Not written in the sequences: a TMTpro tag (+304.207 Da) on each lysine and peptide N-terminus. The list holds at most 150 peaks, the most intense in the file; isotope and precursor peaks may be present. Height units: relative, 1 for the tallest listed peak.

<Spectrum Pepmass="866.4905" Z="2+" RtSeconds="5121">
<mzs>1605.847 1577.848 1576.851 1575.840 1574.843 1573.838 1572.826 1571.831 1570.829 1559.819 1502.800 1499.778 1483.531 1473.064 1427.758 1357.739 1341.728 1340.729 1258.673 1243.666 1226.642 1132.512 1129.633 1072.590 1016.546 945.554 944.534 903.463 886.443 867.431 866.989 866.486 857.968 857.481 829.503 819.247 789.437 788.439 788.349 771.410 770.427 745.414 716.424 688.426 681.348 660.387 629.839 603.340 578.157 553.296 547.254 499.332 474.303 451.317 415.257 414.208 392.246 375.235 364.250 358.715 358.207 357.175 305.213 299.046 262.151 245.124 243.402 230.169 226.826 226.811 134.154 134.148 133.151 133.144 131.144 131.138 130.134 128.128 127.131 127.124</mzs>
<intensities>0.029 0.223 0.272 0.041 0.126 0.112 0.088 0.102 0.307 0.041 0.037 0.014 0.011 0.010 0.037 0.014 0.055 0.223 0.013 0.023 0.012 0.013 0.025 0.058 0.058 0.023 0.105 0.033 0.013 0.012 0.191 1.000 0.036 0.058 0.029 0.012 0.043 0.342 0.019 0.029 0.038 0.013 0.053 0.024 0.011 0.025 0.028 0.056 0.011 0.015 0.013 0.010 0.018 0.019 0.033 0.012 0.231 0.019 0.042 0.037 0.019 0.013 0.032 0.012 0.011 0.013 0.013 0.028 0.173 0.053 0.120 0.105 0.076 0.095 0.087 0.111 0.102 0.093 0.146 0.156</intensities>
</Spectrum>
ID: SPNILDQWVLSR
Confidence: confident
Next best: none found
PTMs: only the fixed ones | Mass error: +1.4 ppm | Matched intensity: 67% | Backbone bonds with an ion: 10 of 11 | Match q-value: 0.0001 | Protein: Isoleucine--tRNA ligase (ileS, Q6MKX0) | Protein's organism: Bdellovibrio bacteriovorus | Measured neutral mass: 1730.966 Da | Order not shown by the fragments: S11-R12
What each peak is:
127.124: reporter ion
127.131: reporter ion
128.128: reporter ion
130.134: reporter ion
131.138: reporter ion
131.144: reporter ion
133.144: reporter ion
133.151: reporter ion
134.148: reporter ion
134.154: reporter ion
245.124: y2-NH3+
262.151: y2+
305.213: tag ion
357.175: internal LDQ
358.207: y3-NH3+
364.250: a1+
375.235: y3+
392.246: b1+
474.303: y4+
553.296: internal PNILD
603.340: b3+
660.387: y5+
688.426: a4+
716.424: b4+
770.427: y6-H2O+
771.410: y6-NH3+
788.439: y6+
789.437: y6+ 13C
829.503: b5+
857.481: prec-H2O++
857.968: prec-NH3++
866.486: prec++
866.989: prec++ 13C
886.443: y7-NH3+
903.463: y7+
944.534: b6+
1016.546: y8+
1072.590: b7+
1129.633: y9+
1226.642: y10-NH3+
1243.666: y10+
1258.673: b8+
1340.729: y11+
1341.728: y11+ 13C
1357.739: b9+

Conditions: This sample is of Bdellovibrio bacteriovorus HD100 origin. Experimental condition: strain: HD100 and K-12 MG1655; material: cell pellet; genotype: wild type; medium: Ca/HEPES buffer. Proteins were digested with trypsin. Data were collected on Orbitrap Fusion Lumos.